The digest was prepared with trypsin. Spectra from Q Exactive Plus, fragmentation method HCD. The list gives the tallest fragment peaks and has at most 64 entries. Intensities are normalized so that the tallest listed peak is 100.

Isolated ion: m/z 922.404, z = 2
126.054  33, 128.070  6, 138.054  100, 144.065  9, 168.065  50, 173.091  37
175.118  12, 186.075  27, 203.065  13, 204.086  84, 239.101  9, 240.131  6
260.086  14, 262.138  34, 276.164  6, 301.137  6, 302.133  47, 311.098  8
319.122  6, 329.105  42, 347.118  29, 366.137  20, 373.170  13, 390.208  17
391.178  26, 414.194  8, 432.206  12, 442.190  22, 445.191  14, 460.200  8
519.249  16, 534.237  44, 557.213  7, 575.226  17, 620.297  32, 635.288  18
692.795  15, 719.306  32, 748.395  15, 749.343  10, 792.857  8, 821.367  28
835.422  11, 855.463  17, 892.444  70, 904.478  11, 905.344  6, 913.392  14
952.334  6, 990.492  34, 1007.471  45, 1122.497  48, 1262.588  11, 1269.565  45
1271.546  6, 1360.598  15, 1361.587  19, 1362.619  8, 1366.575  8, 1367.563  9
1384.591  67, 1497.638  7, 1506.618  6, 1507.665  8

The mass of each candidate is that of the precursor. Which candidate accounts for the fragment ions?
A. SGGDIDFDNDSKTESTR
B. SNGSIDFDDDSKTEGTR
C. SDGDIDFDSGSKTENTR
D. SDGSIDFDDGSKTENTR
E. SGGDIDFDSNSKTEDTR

D - SDGSIDFDDGSKTENTR.

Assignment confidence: almost certain
Peak annotations: y1+ at 175.118 | b2+ at 203.065 | b3+ at 260.086 | y2+ at 276.164 | a4+ at 319.122 | b4-H2O+ at 329.105 | b4+ at 347.118 | int(DGSI) at 373.170 | y3+ at 390.208 | a5+ at 432.206 | b5-H2O+ at 442.190 | b5+ at 460.200 | y4+ at 519.249 | b6-H2O+ at 557.213 | b6+ at 575.226 | y5+ at 620.297 | y11++ at 635.288 | y12++ at 692.795 | y6+ at 748.395 | y13++ at 749.343 | y14++ at 792.857 | y15++ at 821.367 | y7+ at 835.422 | y8+ at 892.444 | parent-H2O++ at 913.392 | y9+ at 1007.471 | y10+ at 1122.497 | y11+ at 1269.565 | y12-H2O+ at 1366.575 | y12-NH3+ at 1367.563 | y12+ at 1384.591